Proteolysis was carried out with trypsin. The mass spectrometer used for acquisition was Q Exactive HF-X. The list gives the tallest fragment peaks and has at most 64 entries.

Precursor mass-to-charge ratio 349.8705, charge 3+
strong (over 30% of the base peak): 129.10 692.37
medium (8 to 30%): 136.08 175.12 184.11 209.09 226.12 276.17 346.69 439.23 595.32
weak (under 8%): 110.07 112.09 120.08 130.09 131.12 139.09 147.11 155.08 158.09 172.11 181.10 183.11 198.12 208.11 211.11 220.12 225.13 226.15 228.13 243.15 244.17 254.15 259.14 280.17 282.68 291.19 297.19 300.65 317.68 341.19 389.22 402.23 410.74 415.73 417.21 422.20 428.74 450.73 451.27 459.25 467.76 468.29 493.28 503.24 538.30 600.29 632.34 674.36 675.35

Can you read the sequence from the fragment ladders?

For the precursor at m/z 349.8705 in charge state 3+, the neutral mass is 1046.590 Da.

The y series goes from the C-terminus, and its starting value is water plus a proton (19.018):
y1 175.12: +156.10 = R
y2 276.17: +101.05 = T
y3 439.23: +163.06 = Y
y4 538.30: +99.07 = V
y5 595.32: +57.02 = G
y6 692.37: +97.05 = P
What remains between the final y ion and the whole peptide (MH+)? 355.23 = a stretch that the mass alone does not identify

What the steps support is <gap 355.23>PGVYTR; they leave the rest open.

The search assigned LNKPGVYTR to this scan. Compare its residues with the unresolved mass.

The gap of 355.23 is LNK, calculated 355.222.
The whole peptide comes to 1046.587 Da, against 1046.590 measured.

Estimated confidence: very high
Identified fragments:
- immonium R-17, 112.09
- immonium Y, 136.08
- internal PG, 155.08
- y1-17, 158.09
- y1, 175.12
- b2-17, 211.11
- y3(2+), 220.12
- internal KP, 226.15
- b2, 228.13
- internal NK, 243.15
- internal PGV, 254.15
- y2-17, 259.14
- y2, 276.17
- y6(2+), 346.69
- y7-17(2+), 402.23
- y7(2+), 410.74
- internal PGVY, 417.21
- y3-17, 422.20
- y3, 439.23
- y8-17(2+), 459.25
- y8(2+), 467.76
- b5-17, 493.28
- y4, 538.30
- y5, 595.32
- y6-18, 674.36
- y6-17, 675.35
- y6, 692.37